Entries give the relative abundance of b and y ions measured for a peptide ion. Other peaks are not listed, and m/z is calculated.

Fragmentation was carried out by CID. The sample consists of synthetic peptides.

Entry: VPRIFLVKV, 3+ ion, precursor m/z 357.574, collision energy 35
307.195 3 b5++
345.250 4 y3
437.797 5 y7++
458.334 5 y4
466.314 1 b4
477.318 1 b8++
486.324 100 y8++
726.466 1 b6

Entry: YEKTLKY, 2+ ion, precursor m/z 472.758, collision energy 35
182.081 40 y1
293.113 47 b2
310.176 17 y2
318.174 3 b5++
326.705 9 y5++
382.221 68 b6++
391.226 29 y6++
421.208 7 b3
423.260 8 y3
522.256 9 b4
524.308 27 y4
635.340 47 b5
652.403 100 y5
763.435 49 b6
781.445 28 y6

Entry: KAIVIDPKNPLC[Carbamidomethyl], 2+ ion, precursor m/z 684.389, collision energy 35
292.133 2 y2
313.223 5 b3
389.185 17 y3
412.292 12 b4
503.228 6 y4
525.376 25 b5
538.827 4 b10++
595.369 27 b11++
631.323 2 y5
640.403 76 b6
728.376 100 y6
843.403 17 y7
865.551 8 b8
956.487 16 y8
979.594 11 b9
1055.555 9 y9
1168.639 5 y10
1189.730 9 b11
1239.677 5 y11

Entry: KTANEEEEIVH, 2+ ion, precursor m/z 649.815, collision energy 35
230.150 1 b2
255.145 12 y2
368.229 5 y3
466.204 1 b8++
497.272 6 y4
499.725 2 y8++
544.273 3 b5
585.767 2 y10++
626.314 10 y5
673.315 4 b6
755.357 11 y6
802.358 7 b7
884.400 7 y7
931.400 13 b8
998.443 9 y8
1044.484 32 b9
1069.480 17 y9
1143.553 100 b10
1170.527 28 y10